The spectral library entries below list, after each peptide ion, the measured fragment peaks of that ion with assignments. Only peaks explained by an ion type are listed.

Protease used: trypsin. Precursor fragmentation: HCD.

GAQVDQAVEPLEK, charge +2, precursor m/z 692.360
(147.113,1689) <y1>
(244.092,1284) <int(DQ)>
(257.125,6962) <b3>
(276.157,1753) <y2>
(389.239,1233) <y3>
(486.293,9999) <y4>
(597.328,2023) <y5-H2O>
(615.337,2488) <y5>
(714.402,2499) <y6>
(785.437,2210) <y7>
(896.473,1380) <y8-NH3>
(1028.530,4177) <y9>
(1127.610,1698) <y10>
Probability: 99%

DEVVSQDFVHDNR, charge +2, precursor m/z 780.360
(175.119,564) <y1>
(217.082,2685) <a2>
(245.077,9999) <b2>
(289.161,3752) <y2>
(331.125,655) <int(SQD)>
(344.145,5053) <b3>
(404.189,1477) <y3>
(443.212,804) <b4>
(541.249,2707) <y4>
(559.257,1443) <y9²⁺>
(608.789,910) <y10²⁺>
(640.318,1019) <y5>
(658.333,628) <y11²⁺>
(787.386,2668) <y6>
(902.408,1800) <y7>
(1013.450,531) <y8-NH3>
(1030.473,1633) <y8>
(1100.485,837) <y9-NH3>
(1117.501,6703) <y9>
(1199.551,670) <y10-NH3>
(1216.565,2961) <y10>
Probability: 99%

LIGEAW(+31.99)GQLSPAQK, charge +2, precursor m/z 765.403
(199.180,9999) <a2>
(227.176,3066) <b2>
(258.108,2088) <int(GEA)>
(258.142,1918) <y2-NH3>
(284.197,1064) <b3>
(297.155,1384) <int(PAQ)>
(443.260,8554) <y4>
(530.293,3271) <y5>
(643.374,1761) <y6>
(828.448,1957) <y8>
(1046.515,1793) <y9>
(1117.566,2379) <y10>
(1303.630,4668) <y12>
Probability: 90%

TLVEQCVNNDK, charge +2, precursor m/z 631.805
(147.113,552) <y1>
(187.144,9999) <a2>
(201.123,797) <int(VE-CO)>
(215.139,4445) <b2>
(229.119,445) <int(VE)>
(240.099,415) <int(EQ-H2O)>
(258.109,401) <int(EQ)>
(262.139,371) <y2>
(314.209,426) <b3>
(376.180,521) <y3>
(473.198,597) <y4-NH3>
(490.222,1681) <y4>
(589.294,659) <y5>
(692.299,1617) <y6>
(803.332,937) <y7-NH3>
(820.356,1337) <y7>
(931.394,917) <y8-H2O>
(949.406,2059) <y8>
(1048.473,2303) <y9>
Probability: 99%